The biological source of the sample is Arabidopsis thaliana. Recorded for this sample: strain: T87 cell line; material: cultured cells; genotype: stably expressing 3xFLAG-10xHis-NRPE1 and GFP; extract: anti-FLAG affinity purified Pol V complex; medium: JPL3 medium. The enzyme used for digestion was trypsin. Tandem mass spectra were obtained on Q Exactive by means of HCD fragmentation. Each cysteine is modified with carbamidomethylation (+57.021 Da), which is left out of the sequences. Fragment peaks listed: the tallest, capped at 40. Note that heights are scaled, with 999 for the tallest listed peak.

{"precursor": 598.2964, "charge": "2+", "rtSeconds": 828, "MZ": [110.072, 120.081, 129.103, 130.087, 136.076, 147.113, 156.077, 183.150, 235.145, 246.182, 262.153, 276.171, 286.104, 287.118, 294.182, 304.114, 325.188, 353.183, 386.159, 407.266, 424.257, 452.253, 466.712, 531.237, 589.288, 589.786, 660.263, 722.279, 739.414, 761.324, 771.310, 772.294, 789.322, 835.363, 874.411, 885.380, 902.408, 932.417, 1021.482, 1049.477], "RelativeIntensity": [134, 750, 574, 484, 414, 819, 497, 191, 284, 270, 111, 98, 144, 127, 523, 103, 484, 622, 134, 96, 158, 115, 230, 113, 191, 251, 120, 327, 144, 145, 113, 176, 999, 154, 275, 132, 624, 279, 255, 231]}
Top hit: QMRDEELFK (prob. 99%)
Mods: none
Chemical formula: C51H82N14O17S
Error: +6.6 ppm
Labelled peaks: [(789.32, "b6"), (147.11, "y1"), (120.08, "immonium F"), (902.41, "b7"), (129.10, "y1-H2O"), (294.18, "y2"), (130.09, "y1-NH3"), (874.41, "a7"), (1021.48, "a8"), (589.79, "parent-NH3++"), (1049.48, "b8"), (589.29, "parent-H2O++"), (772.29, "b6-NH3"), (761.32, "a6"), (386.16, "b6-H2O++"), (885.38, "b7-NH3"), (531.24, "b4"), (771.31, "b6-H2O"), (276.17, "y2-H2O"), (407.27, "y3")]